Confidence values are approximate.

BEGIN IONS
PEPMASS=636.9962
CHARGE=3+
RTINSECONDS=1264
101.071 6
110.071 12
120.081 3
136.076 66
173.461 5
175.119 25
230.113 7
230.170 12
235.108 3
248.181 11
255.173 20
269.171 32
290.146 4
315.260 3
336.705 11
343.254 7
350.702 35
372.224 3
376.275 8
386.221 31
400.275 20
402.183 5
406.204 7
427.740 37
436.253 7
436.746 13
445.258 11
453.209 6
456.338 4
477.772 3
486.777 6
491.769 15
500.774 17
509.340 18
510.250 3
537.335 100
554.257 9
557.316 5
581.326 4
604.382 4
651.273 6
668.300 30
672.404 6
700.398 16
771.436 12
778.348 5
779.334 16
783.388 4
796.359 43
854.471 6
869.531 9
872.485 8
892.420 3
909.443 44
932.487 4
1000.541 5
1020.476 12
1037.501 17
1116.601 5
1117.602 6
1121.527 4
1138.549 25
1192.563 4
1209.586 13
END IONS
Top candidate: (tmt)-LGHYATQLQNTYDR
Reliability: 0.99
Modifications: a TMT 6/10/11-plex tag on the N-terminus
Precursor error: -1.3 ppm
Cleavages seen: 13 of 13
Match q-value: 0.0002
Protein: Signal transducer and activator of transcription 5B (STAT5B, P51692)
Position in protein: 87-100
Organism: Homo sapiens
Matched peaks: {"537.335": "b3", "136.076": "imm. Y", "909.443": "y7", "796.359": "y6", "427.740": "b6-H2O++", "350.702": "b4++", "269.171": "b3++", "386.221": "b5++", "668.300": "y5", "1138.549": "y9", "175.119": "y1", "400.275": "b2", "509.340": "a3", "1037.501": "y8", "500.774": "b7++", "779.334": "y6-NH3", "700.398": "b4", "491.769": "b7-H2O++", "1209.586": "y10", "436.746": "b6++", "230.170": "cleaved tag", "771.436": "b5", "110.071": "imm. H", "1020.476": "y8-NH3", "554.257": "y4", "872.485": "b6", "343.254": "b1", "230.113": "int. TQ", "854.471": "b6-H2O", "453.209": "y3", "651.273": "y5-NH3", "101.071": "imm. Q", "672.404": "a4", "1000.541": "b7", "557.316": "b8++", "778.348": "y6-H2O", "290.146": "y2", "1192.563": "y10-NH3", "1121.527": "y9-NH3", "315.260": "a1", "235.108": "int. YA", "892.420": "y7-NH3", "510.250": "y8-H2O++"}

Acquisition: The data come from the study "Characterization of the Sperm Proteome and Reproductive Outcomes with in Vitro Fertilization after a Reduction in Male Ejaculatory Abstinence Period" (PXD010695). This one is from Homo sapiens. Sample details: material: sperm from semen; clinical group: normal. The peptides come from proteins digested with trypsin. Instrument: Orbitrap Fusion (fragmentation by HCD).